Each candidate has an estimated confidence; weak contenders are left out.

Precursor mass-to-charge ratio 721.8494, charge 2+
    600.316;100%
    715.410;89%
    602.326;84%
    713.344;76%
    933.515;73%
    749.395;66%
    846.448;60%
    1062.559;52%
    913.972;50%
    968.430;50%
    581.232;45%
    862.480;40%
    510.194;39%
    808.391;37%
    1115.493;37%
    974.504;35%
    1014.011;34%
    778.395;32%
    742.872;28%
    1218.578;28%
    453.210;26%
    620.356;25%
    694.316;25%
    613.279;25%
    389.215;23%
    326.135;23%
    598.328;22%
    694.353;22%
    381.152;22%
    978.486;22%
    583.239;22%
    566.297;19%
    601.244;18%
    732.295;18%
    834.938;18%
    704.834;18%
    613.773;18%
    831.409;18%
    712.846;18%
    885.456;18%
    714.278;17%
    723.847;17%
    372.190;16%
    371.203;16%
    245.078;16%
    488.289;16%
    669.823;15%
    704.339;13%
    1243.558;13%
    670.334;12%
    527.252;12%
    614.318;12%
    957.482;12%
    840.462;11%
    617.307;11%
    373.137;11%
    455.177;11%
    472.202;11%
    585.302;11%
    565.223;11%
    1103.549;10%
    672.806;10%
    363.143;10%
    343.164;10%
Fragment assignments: 363.14 b3-H2O | 381.15 b3 | 510.19 b4 | 581.23 b5 | 600.32 y10^2+ | 620.36 y5 | 694.32 b6 | 712.85 precursor-H2O^2+ | 713.34 precursor-NH3^2+ | 749.40 y6 | 862.48 y7 | 933.52 y8 | 1062.56 y9
Best candidate: NEHEAIEFINAR
Match confidence: fairly confident
PTMs: none
Formula: C62H95N19O21
Precursor error: -7.4 ppm
Explained intensity: 33%
Bond coverage: 6 of 11
Precursor neutral mass: 1441.684 Da

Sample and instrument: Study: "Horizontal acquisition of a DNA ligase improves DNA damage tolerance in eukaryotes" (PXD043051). The sample is from Adineta vaga. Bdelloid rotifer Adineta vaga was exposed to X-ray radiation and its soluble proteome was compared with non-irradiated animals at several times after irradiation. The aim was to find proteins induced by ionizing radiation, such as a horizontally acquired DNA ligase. Experimental condition: material: whole animal soluble protein extract. Proteolysis was carried out with trypsin. Which instrument? timsTOF Pro.